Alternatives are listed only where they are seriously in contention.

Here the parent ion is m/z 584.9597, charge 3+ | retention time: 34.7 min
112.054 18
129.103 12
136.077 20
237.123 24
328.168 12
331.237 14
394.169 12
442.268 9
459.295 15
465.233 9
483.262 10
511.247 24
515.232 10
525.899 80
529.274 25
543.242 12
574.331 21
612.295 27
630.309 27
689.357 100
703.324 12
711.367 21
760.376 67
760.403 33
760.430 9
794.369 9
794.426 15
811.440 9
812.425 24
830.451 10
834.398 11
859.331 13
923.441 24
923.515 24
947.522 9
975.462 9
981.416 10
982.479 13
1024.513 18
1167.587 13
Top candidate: EGDKVTVTYADDQLAK [almost certain]
Modified residues: none; Bonds covered: 10 of 15; From protein: DNA protection during starvation protein (dps, P43313); Position in protein: 116-131; Organism: Helicobacter pylori; Order not shown by the fragments: G2-V5, L14-K16
Fragment assignments: 689.357 [y6+], 760.376 [y7+], 612.295 [b6-H2O+], 630.309 [b6+], 529.274 [b5+], 511.247 [b5-H2O+], 812.425 [y15++], 923.441 [y8+], 574.331 [y5+], 711.367 [b7-H2O+], 136.077 [Imm-Y], 1024.513 [y9+], 459.295 [y4+], 331.237 [y3+], 129.103 [y1-H2O+], 703.324 [b13-NH3++], 830.451 [b8+], 465.233 [int. TVTY], 975.462 [b9-H2O+], 442.268 [y4-NH3+]

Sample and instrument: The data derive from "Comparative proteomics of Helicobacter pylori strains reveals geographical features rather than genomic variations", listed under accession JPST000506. The sample: organism: Helicobacter pylori. Proteins were cut into peptides with trypsin.